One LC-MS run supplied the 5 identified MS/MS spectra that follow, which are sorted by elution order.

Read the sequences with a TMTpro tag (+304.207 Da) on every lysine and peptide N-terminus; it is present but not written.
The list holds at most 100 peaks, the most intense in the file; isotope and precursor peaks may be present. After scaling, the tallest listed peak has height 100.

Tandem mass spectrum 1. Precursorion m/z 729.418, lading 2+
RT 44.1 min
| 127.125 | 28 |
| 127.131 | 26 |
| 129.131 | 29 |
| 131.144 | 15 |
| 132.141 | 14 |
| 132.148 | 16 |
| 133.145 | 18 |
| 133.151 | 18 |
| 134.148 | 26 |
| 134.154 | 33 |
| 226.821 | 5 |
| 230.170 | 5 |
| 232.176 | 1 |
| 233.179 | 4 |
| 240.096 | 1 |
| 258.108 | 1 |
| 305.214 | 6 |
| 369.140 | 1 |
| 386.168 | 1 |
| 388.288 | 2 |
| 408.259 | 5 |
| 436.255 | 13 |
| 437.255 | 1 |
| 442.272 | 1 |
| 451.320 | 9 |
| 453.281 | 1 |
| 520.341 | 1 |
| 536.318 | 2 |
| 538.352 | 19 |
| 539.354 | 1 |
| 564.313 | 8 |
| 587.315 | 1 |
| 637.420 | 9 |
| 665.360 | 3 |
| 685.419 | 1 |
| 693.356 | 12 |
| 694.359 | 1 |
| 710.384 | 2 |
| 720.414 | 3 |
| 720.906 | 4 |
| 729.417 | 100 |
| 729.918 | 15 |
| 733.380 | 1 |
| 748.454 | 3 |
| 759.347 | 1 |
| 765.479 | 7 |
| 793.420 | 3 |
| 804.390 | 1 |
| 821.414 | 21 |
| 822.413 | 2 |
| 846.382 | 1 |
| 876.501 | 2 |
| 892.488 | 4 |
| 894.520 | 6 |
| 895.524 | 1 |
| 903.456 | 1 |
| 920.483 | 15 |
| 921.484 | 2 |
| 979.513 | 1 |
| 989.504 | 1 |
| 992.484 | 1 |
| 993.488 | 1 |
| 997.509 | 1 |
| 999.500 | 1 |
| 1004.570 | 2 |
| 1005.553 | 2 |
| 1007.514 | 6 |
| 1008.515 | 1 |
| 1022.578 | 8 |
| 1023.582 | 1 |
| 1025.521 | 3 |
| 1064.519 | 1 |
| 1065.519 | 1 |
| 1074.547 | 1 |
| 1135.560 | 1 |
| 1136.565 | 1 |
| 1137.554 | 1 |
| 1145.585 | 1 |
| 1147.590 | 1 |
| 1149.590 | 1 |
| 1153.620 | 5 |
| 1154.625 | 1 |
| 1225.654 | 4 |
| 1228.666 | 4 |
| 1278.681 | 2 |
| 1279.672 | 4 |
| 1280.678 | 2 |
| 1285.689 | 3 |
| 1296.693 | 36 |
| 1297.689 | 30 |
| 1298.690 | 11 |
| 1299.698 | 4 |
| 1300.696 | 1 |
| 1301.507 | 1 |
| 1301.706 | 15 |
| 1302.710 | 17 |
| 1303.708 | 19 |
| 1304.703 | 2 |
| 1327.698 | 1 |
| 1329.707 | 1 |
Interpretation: MQEQVSK, probability 99%
Formula: C50[13C]14H110N12[15N]4O19S; Theoretical neutral mass: 1456.8205 Da; Bonds covered: 6 of 6; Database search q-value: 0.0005; From protein: DapD protein (dapD, Q6MM68); Position in protein: 1-7; Measured neutral mass: 1456.821 Da
Ions assigned:
451.320 y1
538.352 y2
637.420 y3
765.479 y4
894.520 y5
1022.578 y6
436.255 b1
564.313 b2
693.356 b3
821.414 b4
920.483 b5
1007.514 b6
520.341 y2-18
748.454 y4-17
1004.570 y6-18
1005.553 y6-17
804.390 b4-17
903.456 b5-17
989.504 b6-18
408.259 a1
536.318 a2
665.360 a3
793.420 a4
892.488 a5
979.513 a6
720.414 precursor-18^2
720.906 precursor-17^2
729.417 precursor^2
240.096 internal QE-18
258.108 internal QE
386.168 internal QEQ
305.214 cleaved tag
127.125 reporter ion
127.131 reporter ion
129.131 reporter ion
131.144 reporter ion
132.141 reporter ion
132.148 reporter ion
133.145 reporter ion
133.151 reporter ion
134.148 reporter ion
134.154 reporter ion
437.255 b1 isotope
539.354 y2 isotope
694.359 b3 isotope
729.918 precursor^2 isotope
822.413 b4 isotope
895.524 y5 isotope
921.484 b5 isotope
1008.515 b6 isotope
1023.582 y6 isotope

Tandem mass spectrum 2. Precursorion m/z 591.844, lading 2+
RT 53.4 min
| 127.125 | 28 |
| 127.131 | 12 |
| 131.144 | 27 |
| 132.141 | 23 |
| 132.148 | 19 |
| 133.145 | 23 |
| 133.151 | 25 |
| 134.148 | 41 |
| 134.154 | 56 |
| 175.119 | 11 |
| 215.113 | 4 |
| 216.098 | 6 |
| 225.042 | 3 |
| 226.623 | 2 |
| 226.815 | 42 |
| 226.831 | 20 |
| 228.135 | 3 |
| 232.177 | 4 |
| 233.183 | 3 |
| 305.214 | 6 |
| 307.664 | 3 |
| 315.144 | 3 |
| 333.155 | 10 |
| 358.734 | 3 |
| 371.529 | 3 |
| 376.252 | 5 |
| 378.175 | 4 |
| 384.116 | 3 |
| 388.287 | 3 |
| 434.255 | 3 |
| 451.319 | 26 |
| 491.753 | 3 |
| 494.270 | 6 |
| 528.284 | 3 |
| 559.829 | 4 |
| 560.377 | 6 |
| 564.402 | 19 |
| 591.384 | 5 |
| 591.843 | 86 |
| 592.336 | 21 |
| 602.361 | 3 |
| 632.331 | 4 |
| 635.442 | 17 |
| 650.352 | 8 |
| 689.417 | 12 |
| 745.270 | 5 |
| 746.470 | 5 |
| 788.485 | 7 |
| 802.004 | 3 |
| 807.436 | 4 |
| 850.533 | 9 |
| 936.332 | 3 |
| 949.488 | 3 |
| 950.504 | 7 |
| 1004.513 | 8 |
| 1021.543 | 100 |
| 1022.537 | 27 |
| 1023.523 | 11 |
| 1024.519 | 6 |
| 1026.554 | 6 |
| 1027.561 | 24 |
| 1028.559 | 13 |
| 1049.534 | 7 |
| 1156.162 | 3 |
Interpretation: AALEVYGR, probability 90%
Formula: C47[13C]7H88N12[15N]2O15; Theoretical neutral mass: 1181.6729 Da; Bonds covered: 5 of 7; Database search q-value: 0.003; From protein: Adventurous gliding motility protein U (Bd2374, Q6MKL4); Position in protein: 725-732; Measured neutral mass: 1181.673 Da
Ions assigned:
175.119 y1
494.270 y4
807.436 y7
376.252 b1
560.377 b3
689.417 b4
788.485 b5
215.113 y2-17
378.175 y3-17
591.843 precursor^2
305.214 cleaved tag
127.125 reporter ion
127.131 reporter ion
131.144 reporter ion
132.141 reporter ion
132.148 reporter ion
133.145 reporter ion
133.151 reporter ion
134.148 reporter ion
134.154 reporter ion

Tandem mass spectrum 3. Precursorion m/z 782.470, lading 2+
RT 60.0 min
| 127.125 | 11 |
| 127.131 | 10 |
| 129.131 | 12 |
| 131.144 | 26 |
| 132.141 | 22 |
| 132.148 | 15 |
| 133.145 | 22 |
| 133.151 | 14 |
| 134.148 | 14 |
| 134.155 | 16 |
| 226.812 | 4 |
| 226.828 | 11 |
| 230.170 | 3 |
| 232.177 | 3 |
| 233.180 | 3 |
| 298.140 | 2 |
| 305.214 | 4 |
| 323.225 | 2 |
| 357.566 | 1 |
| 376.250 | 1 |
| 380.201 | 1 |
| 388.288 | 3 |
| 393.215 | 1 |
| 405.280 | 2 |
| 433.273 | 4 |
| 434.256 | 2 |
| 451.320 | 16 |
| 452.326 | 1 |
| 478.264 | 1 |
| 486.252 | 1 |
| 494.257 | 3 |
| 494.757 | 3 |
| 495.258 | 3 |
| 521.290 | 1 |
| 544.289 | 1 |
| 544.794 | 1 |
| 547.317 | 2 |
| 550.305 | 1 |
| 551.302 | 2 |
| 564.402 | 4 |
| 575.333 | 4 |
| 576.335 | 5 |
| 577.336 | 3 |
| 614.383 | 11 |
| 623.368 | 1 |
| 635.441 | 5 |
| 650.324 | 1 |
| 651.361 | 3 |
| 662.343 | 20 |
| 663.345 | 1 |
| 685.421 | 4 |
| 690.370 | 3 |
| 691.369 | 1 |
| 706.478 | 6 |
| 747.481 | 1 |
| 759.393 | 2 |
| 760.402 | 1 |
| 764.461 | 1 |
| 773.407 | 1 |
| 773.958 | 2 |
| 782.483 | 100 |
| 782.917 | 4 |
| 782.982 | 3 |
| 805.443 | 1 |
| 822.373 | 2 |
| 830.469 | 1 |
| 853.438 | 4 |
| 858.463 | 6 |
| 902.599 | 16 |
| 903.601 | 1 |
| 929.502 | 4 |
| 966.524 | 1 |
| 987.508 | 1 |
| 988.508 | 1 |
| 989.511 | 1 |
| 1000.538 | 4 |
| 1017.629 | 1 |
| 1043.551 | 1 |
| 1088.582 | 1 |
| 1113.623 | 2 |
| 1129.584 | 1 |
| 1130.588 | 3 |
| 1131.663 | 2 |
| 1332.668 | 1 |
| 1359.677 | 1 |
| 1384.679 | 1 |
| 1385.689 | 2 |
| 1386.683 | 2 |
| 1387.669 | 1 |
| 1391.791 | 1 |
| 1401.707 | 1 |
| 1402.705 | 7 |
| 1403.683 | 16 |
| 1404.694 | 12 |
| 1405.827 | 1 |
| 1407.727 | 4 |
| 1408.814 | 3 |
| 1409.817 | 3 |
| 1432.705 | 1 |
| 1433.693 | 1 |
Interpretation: QNDPVAALK, probability 99%
Formula: C57[13C]14H120N14[15N]4O20; Theoretical neutral mass: 1562.9277 Da; Bonds covered: 8 of 8; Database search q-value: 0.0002; From protein: Putative soluble lytic transglycosylase (mltE, Q6MNV6); Position in protein: 251-259; Measured neutral mass: 1562.925 Da
Ions assigned:
451.320 y1
564.402 y2
635.441 y3
706.478 y4
902.599 y6
1017.629 y7
1131.663 y8
433.273 b1
547.317 b2
662.343 b3
759.393 b4
858.463 b5
929.502 b6
1000.538 b7
1113.623 b8
405.280 a1
830.469 a5
773.958 precursor-17^2
305.214 cleaved tag
127.125 reporter ion
127.131 reporter ion
129.131 reporter ion
131.144 reporter ion
132.141 reporter ion
132.148 reporter ion
133.145 reporter ion
133.151 reporter ion
134.148 reporter ion
134.155 reporter ion
452.326 y1 isotope
663.345 b3 isotope
760.402 b4 isotope
903.601 y6 isotope

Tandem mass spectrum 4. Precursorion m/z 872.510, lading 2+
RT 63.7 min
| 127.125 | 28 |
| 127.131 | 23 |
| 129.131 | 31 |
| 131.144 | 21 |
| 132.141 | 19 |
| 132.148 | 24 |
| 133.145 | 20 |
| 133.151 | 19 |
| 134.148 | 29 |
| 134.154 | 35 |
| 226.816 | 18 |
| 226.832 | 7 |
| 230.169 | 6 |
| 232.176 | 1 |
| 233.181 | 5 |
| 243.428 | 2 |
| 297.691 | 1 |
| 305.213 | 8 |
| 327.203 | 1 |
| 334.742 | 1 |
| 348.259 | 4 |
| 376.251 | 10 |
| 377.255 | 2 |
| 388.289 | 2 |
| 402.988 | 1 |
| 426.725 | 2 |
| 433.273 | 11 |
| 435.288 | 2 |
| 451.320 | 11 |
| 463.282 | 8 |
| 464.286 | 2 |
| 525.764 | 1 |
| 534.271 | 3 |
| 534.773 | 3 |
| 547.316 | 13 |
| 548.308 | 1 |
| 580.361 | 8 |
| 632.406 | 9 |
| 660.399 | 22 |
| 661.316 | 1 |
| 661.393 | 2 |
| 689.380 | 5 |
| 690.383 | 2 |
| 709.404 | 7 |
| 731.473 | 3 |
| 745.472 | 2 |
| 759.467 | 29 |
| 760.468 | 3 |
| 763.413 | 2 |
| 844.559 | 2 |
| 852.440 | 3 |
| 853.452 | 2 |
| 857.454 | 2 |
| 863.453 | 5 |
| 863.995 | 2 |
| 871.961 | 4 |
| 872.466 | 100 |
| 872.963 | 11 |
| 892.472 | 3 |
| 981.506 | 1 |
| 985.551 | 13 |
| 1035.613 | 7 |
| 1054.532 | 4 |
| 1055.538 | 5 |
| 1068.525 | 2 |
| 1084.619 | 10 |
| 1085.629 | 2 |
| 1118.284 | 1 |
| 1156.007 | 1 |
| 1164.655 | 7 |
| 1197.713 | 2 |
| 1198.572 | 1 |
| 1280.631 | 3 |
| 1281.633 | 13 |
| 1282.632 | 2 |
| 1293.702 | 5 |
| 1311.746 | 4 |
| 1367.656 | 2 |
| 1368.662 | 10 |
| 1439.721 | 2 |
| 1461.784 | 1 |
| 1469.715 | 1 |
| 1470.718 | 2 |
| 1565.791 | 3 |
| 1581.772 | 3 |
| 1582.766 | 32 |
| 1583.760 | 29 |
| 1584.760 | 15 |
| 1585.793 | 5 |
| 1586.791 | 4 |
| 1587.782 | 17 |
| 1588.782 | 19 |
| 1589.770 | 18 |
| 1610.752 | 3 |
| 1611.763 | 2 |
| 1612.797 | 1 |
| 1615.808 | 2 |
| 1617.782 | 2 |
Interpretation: QNIVLYEEK, probability 99%
Formula: C67[13C]14H132N14[15N]4O23; Theoretical neutral mass: 1743.0064 Da; Bonds covered: 7 of 8; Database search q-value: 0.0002; From protein: Ribonuclease G (cafA, Q6MGS1); Position in protein: 269-277; Measured neutral mass: 1743.005 Da
Ions assigned:
451.320 y1
580.361 y2
709.404 y3
985.551 y5
1084.619 y6
1197.713 y7
1311.746 y8
433.273 b1
547.316 b2
660.399 b3
759.467 b4
1035.613 b6
1164.655 b7
1293.702 b8
632.406 a3
731.473 a4
863.995 precursor-17^2
327.203 internal NIV
305.213 cleaved tag
127.125 reporter ion
127.131 reporter ion
129.131 reporter ion
131.144 reporter ion
132.141 reporter ion
132.148 reporter ion
133.145 reporter ion
133.151 reporter ion
134.148 reporter ion
134.154 reporter ion
760.468 b4 isotope
1085.629 y6 isotope
Probably co-isolated: ASPEYQSMSALVR, 2+, precursor 871.96. Ions: b2 463.282, b4 689.380, y7 763.413, b5 852.440, y9 1054.532, b8 1198.572, y11 1280.631, y12 1367.656, b11 1469.715

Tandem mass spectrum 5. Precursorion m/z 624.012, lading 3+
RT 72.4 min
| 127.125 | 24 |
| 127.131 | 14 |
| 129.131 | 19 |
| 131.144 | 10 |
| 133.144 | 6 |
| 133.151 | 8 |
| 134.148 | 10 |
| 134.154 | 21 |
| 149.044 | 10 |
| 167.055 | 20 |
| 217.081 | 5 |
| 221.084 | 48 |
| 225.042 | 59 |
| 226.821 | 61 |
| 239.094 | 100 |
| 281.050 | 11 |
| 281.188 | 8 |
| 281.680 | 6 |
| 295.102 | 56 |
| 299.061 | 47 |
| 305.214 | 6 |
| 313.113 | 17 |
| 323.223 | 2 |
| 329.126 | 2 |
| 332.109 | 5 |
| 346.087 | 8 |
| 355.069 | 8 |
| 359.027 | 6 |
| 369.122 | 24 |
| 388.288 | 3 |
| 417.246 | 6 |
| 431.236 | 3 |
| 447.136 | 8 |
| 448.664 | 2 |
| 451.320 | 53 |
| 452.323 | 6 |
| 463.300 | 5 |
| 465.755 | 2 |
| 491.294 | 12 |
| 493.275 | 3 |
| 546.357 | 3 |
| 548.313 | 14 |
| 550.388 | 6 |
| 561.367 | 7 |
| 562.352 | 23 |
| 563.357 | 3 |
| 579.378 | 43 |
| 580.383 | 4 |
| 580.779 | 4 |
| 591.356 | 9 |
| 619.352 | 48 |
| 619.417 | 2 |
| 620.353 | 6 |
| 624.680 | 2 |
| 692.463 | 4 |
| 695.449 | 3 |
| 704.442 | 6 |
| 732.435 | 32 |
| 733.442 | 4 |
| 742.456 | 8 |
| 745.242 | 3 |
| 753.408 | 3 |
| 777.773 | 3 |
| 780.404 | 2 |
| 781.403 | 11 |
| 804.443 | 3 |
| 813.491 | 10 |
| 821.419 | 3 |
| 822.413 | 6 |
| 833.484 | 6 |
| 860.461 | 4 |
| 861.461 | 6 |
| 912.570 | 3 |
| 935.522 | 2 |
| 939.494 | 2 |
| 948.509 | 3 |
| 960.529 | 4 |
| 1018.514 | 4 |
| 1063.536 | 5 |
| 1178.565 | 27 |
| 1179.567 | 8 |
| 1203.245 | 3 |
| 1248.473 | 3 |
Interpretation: WGALTDDDIQK, probability 99%
Formula: C71[13C]14H134N16[15N]4O26; Theoretical neutral mass: 1869.0129 Da; Bonds covered: 10 of 10; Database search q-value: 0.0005; From protein: UPF0337 protein Bd3330 (Bd3330, Q6MI44); Position in protein: 21-31; Measured neutral mass: 1869.014 Da
Ions assigned:
451.320 y1
579.378 y2
692.463 y3
491.294 b1
548.313 b2
619.352 b3
732.435 b4
833.484 b5
948.509 b6
1063.536 b7
1178.565 b8
561.367 y2-18
562.352 y2-17
281.680 y2-17^2
463.300 a1
591.356 a3
704.442 a4
332.109 internal TDD
346.087 internal DDD
447.136 internal TDDD
305.214 cleaved tag
127.125 reporter ion
127.131 reporter ion
129.131 reporter ion
131.144 reporter ion
133.144 reporter ion
133.151 reporter ion
134.148 reporter ion
134.154 reporter ion
452.323 y1 isotope
563.357 y2-17 isotope
580.383 y2 isotope
620.353 b3 isotope
733.442 b4 isotope
1179.567 b8 isotope

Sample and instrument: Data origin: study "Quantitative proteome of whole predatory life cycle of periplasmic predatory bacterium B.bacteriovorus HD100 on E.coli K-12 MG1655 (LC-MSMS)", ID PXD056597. The sample material stems from Bdellovibrio bacteriovorus HD100. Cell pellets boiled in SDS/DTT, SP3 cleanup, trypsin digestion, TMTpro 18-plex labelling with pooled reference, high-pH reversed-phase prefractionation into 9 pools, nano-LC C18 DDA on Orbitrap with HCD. Sample conditions: strain: HD100 and K-12 MG1655; material: cell pellet; genotype: wild type; medium: Ca/HEPES buffer. Digestion protease: trypsin. The measurements were made on Orbitrap Fusion Lumos.